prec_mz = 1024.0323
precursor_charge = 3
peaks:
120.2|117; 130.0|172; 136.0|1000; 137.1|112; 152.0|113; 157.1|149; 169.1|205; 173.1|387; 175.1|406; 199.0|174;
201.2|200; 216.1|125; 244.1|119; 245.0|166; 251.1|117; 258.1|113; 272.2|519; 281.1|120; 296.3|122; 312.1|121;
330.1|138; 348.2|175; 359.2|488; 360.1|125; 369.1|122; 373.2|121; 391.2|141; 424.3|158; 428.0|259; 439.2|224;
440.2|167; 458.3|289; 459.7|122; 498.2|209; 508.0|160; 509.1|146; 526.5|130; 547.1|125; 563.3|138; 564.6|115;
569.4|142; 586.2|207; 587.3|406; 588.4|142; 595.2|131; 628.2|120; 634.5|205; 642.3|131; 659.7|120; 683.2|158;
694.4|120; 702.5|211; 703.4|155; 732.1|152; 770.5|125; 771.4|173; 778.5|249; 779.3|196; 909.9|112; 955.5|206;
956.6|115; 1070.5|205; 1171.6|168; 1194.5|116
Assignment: no confident match
Neutral mass: 3069.075 Da

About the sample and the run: Sample source (organism): Mus musculus. Instrument used: Orbitrap Fusion Lumos. Expect fragment mass errors of up to 0.5 m/z.